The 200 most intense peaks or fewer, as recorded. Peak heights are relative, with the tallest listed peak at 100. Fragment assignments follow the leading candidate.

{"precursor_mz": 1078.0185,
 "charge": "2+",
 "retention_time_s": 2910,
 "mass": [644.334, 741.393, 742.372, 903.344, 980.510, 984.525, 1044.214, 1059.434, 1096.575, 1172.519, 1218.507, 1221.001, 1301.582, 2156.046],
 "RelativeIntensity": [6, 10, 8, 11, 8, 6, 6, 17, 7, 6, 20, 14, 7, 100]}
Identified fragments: 644.334: y6, 741.393: y7, 903.344: b9, 1059.434: b11, 1172.519: b12
Best candidate: AWGDESGEAGVLEIPDLSGPR
How sure: probable
Modified residues: none
Chemical formula: C93H143N25O34
Calculated mass: 2154.0229 Da
Precursor mass error: -0.2 ppm
Backbone bonds with an ion: 5 of 20
Residues whose order the peaks leave open: A1-A9, G10-V11, E13-I14, D16-R21

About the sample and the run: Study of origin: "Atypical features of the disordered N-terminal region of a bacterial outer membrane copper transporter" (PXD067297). The sample derives from Caulobacter vibrioides NA1000. Recorded for this sample: strain: NA1000; medium: PYE. The peptides result from digestion with trypsin. Note that the instrument was timsTOF Pro.